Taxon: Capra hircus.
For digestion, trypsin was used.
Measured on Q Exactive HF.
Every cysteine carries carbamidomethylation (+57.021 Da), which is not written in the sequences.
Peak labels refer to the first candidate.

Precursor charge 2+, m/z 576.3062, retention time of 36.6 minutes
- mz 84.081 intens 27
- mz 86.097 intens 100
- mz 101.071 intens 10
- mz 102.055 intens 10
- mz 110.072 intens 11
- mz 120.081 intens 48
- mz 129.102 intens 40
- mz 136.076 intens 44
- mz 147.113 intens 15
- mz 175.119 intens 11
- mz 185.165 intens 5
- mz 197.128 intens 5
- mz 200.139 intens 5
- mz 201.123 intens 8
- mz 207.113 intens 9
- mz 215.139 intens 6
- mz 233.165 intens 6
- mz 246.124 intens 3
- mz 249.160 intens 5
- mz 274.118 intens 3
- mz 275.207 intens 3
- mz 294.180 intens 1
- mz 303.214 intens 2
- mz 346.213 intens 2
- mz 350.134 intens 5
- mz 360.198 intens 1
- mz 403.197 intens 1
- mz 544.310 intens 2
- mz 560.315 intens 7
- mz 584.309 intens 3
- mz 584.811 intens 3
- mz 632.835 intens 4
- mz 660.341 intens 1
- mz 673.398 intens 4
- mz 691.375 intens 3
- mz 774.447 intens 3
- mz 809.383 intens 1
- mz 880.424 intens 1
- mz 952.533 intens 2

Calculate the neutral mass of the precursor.
Taking the proton mass 1.00728 off the m/z and then multiplying by 2 gives 1150.598 Da.

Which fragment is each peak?
y1 175.119
y3 360.198
y5 560.315
y6 673.398
y7 774.447
int(TL-H2O) 197.128
int(LS) 201.123
int(TL) 215.139
imm. L/I 86.097
imm. Y 136.076

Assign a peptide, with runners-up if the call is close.
VDYTLSIANR 0.99

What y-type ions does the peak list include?
y1, y3, y5, y6 and y7.